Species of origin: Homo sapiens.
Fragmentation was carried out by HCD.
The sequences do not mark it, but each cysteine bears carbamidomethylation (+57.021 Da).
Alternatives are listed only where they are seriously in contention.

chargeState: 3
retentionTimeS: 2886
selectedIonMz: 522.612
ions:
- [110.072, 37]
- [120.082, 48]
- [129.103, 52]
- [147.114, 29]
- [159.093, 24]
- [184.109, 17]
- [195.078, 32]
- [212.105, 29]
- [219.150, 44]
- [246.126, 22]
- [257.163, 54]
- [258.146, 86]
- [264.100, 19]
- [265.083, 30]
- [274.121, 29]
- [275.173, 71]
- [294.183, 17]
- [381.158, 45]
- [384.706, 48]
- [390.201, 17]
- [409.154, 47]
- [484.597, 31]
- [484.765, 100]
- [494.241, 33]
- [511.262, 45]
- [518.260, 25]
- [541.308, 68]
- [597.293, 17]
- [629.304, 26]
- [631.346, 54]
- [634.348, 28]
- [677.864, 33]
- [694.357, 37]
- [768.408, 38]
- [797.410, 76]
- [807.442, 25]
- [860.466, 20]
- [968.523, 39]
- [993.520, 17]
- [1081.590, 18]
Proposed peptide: NPSWLSLHLQDQK (confidence 99%)
Share of listed intensity explained: 65% | Bond coverage: 11 of 12 | Protein's organism: Homo sapiens | Observed mass: 1564.814 Da | Order taken from the database: S6-L7
Assigned peaks: immonium H at 110.072, y1-H2O at 129.103, y1 at 147.114, immonium W at 159.093, a2 at 184.109, b2-NH3 at 195.078, b2 at 212.105, int(SW-CO) at 246.126, y2-H2O at 257.163, y2-NH3 at 258.146, int(SW) at 274.121, y2 at 275.173, y6(2+) at 384.706, y3 at 390.201, y12(3+) at 484.597, y8(2+) at 484.765, int(HLQD) at 494.241, y4 at 518.260, y9(2+) at 541.308, y5 at 631.346, y10(2+) at 634.348, y11(2+) at 677.864, y6 at 768.408, y8 at 968.523